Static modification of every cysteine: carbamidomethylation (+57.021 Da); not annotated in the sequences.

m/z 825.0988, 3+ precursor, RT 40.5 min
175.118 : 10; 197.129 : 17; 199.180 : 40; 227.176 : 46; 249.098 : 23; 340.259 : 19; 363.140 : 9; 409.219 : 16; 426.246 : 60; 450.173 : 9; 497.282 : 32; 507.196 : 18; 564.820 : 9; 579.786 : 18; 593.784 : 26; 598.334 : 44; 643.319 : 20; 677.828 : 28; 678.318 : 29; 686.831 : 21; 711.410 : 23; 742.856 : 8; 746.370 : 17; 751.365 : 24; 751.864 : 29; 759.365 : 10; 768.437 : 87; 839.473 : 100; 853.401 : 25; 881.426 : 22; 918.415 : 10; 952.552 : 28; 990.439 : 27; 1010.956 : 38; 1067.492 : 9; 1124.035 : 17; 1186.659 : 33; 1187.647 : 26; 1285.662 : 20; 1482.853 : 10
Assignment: QHNSGPNSK[Acetyl]PVVSFIAGLTAPPGR
Match probability: 65%
Alternative assignments: [Acetyl]-QHNSGPNSKPVVSFIAGLTAPPGR (confidence 25%)
These differ only in where the modification sits.
Source protein: Succinate--CoA ligase [ADP/GDP-forming] subunit alpha, mitochondrial (SUCLG1, P53597) | Residues: 272-295 | Protein's organism: Homo sapiens
Peak annotations (best match): 175.12: y1, 197.13: int(PV), 249.10: b2-17, 363.14: b3-17, 409.22: y4-17, 426.25: y4, 450.17: b4-17, 497.28: y5, 507.20: b5-17, 598.33: y6, 711.41: y7, 768.44: y8, 839.47: y9, 952.55: y10, 1186.66: y12

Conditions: The sample under study is from Homo sapiens. Fragmentation by HCD.